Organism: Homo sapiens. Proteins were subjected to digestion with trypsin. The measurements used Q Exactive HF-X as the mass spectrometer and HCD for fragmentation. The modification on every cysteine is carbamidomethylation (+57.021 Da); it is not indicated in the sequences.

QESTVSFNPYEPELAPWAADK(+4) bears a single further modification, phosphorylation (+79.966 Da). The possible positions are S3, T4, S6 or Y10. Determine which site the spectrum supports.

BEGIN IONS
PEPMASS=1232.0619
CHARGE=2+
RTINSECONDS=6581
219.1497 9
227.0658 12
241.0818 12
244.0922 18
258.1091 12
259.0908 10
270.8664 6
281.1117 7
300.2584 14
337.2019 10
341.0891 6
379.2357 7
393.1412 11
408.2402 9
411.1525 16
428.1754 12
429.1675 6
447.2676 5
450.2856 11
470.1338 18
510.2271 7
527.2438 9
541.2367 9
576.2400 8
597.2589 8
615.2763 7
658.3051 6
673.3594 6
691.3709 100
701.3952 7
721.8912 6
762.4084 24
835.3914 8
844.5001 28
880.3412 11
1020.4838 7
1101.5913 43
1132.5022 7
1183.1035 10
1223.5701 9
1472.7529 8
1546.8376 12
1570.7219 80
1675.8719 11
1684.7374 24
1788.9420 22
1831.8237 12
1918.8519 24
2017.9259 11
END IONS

The site is Y10, and the peptide is written QESTVSFNPY(ph)EPELAPWAADK(+4). On the basis of y13 at 1570.7219, y14 at 1684.7374 and y15 at 1831.8237, the site that fits is Y10, not S6. The assignment to Y10 agrees with y13 at 1570.7219, y14 at 1684.7374 and y16 at 1918.8519, while the assignment to T4 does not. With the modification on Y10 there is a fit to y13 at 1570.7219, y14 at 1684.7374 and y16 at 1918.8519; with it on S3 there is not.

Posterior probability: 0.99
Annotation:
ion	m/z
b2-NH3	241.0818
b2	258.1091
y3	337.2019
internal-PY(ph)	341.0891
y4	408.2402
b4-H2O	428.1754
b4-NH3	429.1675
internal-PY(ph)E	470.1338
b5-H2O	527.2438
internal-PWAAD	541.2367
y6-H2O	673.3594
y6	691.3709
y7	762.4084
y10	1101.5913
y13	1570.7219
y14	1684.7374
y15	1831.8237
y16	1918.8519
y17	2017.9259